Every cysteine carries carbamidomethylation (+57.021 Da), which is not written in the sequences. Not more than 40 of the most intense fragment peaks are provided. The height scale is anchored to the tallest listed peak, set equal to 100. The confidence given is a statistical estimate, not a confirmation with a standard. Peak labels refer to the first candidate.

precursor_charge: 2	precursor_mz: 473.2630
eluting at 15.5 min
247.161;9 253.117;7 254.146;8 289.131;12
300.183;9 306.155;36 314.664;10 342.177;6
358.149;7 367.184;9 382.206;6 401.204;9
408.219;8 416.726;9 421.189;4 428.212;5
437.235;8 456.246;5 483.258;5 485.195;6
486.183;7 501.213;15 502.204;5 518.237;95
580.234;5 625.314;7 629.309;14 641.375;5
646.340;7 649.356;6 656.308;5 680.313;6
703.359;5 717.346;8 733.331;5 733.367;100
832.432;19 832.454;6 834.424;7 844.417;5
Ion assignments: 306.155 y2 +MR; 421.189 y3 +D; 518.237 y4 +P; 646.340 y5 +K; 733.367 y6 +S; 367.184 y6^2; 832.432 y7 +V; 416.726 y7^2; 289.131 y2-17; 501.213 y4-17; 629.309 y5-17; 314.664 y5-18^2; 428.212 int. SKPD
Matches:
  IVSKPDMR, near certain, 99%
Modifications: none
Chemical formula: C40H72N12O12S
Calculated mass: 944.5113 Da
Mass error: +0.1 ppm
Matched intensity: 66%
Bonds covered: 6 of 7
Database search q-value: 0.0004
Protein: Aspartyl/glutamyl-tRNA(Asn/Gln) amidotransferase subunit B (gatB, Q9A5L1)
Residues: 166-173
Cleavage: one end was not made by the enzyme
Residues the ladder does not order: M7-R8

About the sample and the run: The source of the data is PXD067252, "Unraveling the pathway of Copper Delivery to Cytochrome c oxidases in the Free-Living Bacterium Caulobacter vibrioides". The biological material was derived from Caulobacter vibrioides NA1000. Conditions of this sample: strain: NA1000; material: whole cells. Proteins were digested with trypsin. Acquired on timsTOF Pro.